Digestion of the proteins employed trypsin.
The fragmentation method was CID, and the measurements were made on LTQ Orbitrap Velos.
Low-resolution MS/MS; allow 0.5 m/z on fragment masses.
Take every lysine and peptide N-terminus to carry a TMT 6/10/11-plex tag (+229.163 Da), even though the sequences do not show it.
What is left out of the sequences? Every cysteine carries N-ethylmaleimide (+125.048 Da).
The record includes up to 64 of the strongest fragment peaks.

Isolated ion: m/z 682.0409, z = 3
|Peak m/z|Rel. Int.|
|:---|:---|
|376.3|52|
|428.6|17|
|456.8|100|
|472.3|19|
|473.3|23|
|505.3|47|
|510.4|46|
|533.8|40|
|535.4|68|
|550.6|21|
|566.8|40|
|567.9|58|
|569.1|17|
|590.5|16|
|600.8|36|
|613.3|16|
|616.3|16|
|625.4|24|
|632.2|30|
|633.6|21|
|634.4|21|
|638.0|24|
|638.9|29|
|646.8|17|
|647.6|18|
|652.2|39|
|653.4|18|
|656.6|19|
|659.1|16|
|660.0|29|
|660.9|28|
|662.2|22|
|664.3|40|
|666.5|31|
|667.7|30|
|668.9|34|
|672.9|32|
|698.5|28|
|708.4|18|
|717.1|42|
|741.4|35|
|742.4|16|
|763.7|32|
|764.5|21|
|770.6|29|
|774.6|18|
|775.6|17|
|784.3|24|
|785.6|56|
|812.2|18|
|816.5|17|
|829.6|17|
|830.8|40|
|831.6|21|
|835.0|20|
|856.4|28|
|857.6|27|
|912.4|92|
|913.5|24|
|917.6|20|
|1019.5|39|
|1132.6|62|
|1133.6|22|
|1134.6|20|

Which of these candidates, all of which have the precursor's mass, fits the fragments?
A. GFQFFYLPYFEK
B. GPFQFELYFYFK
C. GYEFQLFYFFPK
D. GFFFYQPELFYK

Option A. Matched b and y ions by option: 9 for A, 3 for B, 3 for C and 3 for D.

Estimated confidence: firm
Annotated peaks: 376.3 (y1), 505.3 (y2), 652.2 (y3), 912.4 (y5), 456.8 (y5^2), 856.4 (b5), 1019.5 (b6), 510.4 (b6^2), 1132.6 (b7), 566.8 (b7^2), 770.6 (b10^2), 835.0 (b11^2), 913.5 (y5 M+1), 1133.6 (b7 M+1)